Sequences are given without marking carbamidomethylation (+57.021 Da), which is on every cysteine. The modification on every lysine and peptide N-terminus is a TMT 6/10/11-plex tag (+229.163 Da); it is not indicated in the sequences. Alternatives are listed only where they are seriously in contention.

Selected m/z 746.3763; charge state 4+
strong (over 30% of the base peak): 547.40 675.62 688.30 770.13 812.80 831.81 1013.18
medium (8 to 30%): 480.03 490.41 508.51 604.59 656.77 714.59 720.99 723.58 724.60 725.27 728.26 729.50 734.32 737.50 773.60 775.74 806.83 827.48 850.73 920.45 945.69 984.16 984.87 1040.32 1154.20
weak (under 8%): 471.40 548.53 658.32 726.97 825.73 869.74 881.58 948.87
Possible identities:
* CLPGHKEEEDGEGAGPGEQGGGK - 0.99
Modifications: only the fixed ones | Chemical formula: C116[13C]12H203N32[15N]3O44S | Share of listed intensity explained: 60% | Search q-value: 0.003 | Taxon: Homo sapiens | Precursor neutral mass: 2981.476 Da | Stretches of unproven order: C1-E12, P16-E18, G21-K23
Matched peaks: 490.41: y3, 547.40: y4, 675.62: y5, 480.03: y8²⁺, 508.51: y9²⁺, 920.45: b12²⁺, 948.87: b13²⁺, 984.87: b14²⁺, 1013.18: b15²⁺, 812.80: b19³⁺, 831.81: b20³⁺, 658.32: y5-NH3, 770.13: b9²⁺ or b18³⁺, 827.48: b10²⁺ or y21³⁺, 548.53: y4 iso1

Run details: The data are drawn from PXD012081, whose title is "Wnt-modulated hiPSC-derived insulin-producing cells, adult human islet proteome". Sampled organism(s): Homo sapiens. Sample details: run type: fraction series; material: hiPSC-derived pancreatic endocrine cells and adult pancreatic islets (mixed in TMT pool); extract: basic pH reversed-phase peptide fraction. Digested with trypsin. The peptide ions were fragmented by CID; the mass spectrometer was Orbitrap Fusion. Fragments were measured at unit resolution, so match them within 0.5 m/z.